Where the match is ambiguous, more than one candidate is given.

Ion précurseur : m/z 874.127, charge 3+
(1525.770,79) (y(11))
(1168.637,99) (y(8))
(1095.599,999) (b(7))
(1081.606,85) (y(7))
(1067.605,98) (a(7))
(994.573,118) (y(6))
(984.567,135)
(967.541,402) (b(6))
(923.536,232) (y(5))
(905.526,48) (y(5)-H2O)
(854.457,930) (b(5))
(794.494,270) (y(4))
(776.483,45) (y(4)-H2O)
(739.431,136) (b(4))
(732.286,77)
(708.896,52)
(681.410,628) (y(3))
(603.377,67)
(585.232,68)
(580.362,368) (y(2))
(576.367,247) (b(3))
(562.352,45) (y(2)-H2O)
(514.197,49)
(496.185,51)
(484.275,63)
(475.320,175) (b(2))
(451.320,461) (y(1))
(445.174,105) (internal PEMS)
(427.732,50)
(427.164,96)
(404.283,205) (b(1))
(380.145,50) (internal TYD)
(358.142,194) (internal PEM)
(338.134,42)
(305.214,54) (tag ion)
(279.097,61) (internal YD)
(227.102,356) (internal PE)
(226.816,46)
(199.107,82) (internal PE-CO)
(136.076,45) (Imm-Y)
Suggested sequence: [+304.2071]-VATYDLQPEMSSAELTEK[+304.2071] [near certain, 99%]
Modified residues: a TMTpro tag on the N-terminus and a TMTpro tag on K18
Formula: C102[13C]14H188N22[15N]4O39S
Calculated mass: 2619.3599 Da
Share of listed intensity explained: 89%
Cleavages seen: 15 of 17
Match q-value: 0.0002
Neutral mass: 2619.359 Da

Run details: Enzymatic digestion was performed using trypsin. Instrument used: Orbitrap Fusion Lumos.